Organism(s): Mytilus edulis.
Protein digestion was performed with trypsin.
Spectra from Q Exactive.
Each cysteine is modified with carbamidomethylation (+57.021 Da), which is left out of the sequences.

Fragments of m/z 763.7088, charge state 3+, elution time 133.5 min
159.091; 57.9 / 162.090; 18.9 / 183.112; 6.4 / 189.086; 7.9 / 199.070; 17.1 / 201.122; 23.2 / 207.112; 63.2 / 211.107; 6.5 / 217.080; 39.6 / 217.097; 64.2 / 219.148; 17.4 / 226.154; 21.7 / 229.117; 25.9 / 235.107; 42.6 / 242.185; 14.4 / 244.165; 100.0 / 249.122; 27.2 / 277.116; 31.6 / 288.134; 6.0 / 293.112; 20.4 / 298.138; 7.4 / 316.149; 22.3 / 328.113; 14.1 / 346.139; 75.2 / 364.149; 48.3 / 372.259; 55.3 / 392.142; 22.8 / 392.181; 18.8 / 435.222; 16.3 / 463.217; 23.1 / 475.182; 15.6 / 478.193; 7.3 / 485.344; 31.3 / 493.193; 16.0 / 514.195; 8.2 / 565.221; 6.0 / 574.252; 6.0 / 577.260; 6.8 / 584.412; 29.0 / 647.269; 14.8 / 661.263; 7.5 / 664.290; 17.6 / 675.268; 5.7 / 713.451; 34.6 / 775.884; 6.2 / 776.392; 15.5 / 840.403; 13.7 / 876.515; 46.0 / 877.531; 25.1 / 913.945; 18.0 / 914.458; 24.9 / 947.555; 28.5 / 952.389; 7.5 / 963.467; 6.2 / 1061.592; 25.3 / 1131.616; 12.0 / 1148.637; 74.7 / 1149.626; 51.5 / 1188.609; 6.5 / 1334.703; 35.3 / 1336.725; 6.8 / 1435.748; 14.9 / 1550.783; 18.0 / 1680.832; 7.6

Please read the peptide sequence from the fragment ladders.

Precursor m/z 763.7088, charge 3+, neutral mass 2288.105 Da.

From the C-terminus, the y series, with water plus one proton (19.018) as its origin:
y2 244.165: +225.147 = possibly K + P
y3 372.259: +128.094 = K
y4 485.344: +113.085 = L/I
y5 584.412: +99.068 = V
y6 713.451: +129.039 = E
y7 876.515: +163.064 = Y
y8 947.555: +71.040 = A
y9 1061.592: +114.037 = N
y10 1148.637: +87.045 = S
y11 1334.703: +186.066 = W
y12 1435.748: +101.045 = T
y13 1550.783: +115.035 = D
Delta mass, final y ion to intact peptide (MH+): 738.33 = residues not identified by this step

Take a proton (1.007) as the start and read the b series from the N-terminus:
b2 235.107: +234.100 = possibly A + Y, or F + S, or H + P
b3 364.149: +129.042 = E
b4 463.217: +99.068 = V

b 463.217 plus y 1550.783 differs from the neutral mass plus two protons by 276.12 = possibly E + F

So far the sequence reads [234.100]EV[276.12]DTWSNAYEVLK[225.147], with masses in place of the unread parts. Read L as L or I.

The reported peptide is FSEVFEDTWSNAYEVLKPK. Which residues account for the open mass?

Gap 234.100 -> FS (234.100)
Gap 276.12 -> FE (276.111)
Gap 225.147 -> PK (225.148)
Peptide mass: 2288.100 Da (calculated).

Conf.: 0.99
Fragment matches: [(244.165, "y2"), (372.259, "y3"), (485.344, "y4"), (584.412, "y5"), (713.451, "y6"), (876.515, "y7"), (947.555, "y8"), (1061.592, "y9"), (1148.637, "y10"), (1334.703, "y11"), (1435.748, "y12"), (1550.783, "y13"), (775.884, "y13 2+"), (840.403, "y14 2+"), (913.945, "y15 2+"), (963.467, "y16 2+"), (235.107, "b2"), (364.149, "b3"), (463.217, "b4"), (226.154, "y2-H2O"), (1131.616, "y10-NH3"), (217.097, "b2-H2O"), (346.139, "b3-H2O"), (207.112, "a2"), (435.222, "a4"), (189.086, "int. SE-CO"), (199.070, "int. SE-H2O"), (201.122, "int. EV-CO"), (211.107, "int. EV-H2O"), (217.080, "int. SE"), (229.117, "int. EV"), (242.185, "int. LK"), (249.122, "int. FE-CO"), (277.116, "int. FE"), (288.134, "int. TW"), (293.112, "int. YE"), (298.138, "int. SEV-H2O"), (316.149, "int. SEV"), (392.142, "int. FED"), (392.181, "int. YEV"), (478.193, "int. NAYE"), (493.193, "int. FEDT"), (159.091, "imm(W)")]